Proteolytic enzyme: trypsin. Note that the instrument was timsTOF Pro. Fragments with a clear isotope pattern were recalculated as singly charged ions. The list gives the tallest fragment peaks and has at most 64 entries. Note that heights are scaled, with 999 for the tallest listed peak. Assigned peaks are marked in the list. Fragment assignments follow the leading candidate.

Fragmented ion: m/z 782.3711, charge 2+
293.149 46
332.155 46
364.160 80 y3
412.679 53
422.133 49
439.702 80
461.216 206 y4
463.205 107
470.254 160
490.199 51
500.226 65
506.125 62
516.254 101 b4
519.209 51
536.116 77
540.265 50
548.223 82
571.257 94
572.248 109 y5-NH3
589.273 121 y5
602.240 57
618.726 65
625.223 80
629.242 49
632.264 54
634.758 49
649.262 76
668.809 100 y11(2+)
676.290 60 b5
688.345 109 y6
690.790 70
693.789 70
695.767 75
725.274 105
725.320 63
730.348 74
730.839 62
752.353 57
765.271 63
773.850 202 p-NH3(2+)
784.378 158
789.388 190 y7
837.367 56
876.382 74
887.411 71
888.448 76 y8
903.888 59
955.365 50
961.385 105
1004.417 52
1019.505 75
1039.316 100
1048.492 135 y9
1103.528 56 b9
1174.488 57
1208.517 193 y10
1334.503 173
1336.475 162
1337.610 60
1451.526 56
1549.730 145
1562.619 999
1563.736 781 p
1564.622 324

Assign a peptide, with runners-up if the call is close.
1. NLKC[Carbamidomethyl]C[Carbamidomethyl]VTVQPC[Carbamidomethyl]GK (prob. 99%)

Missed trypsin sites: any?
Cleavage was missed after K3, for a total of 1.

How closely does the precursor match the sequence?
Since the calculated m/z is 782.3756, the error works out to -5.8 ppm.

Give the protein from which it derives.
Beta-defensin 15 (Defb15, Q8R2I5), residues 50 to 62.

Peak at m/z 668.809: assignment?
Ion y11(2+) is the peak at m/z 668.809: the last 11 residues (KCCVTVQPCGK), charge 2+.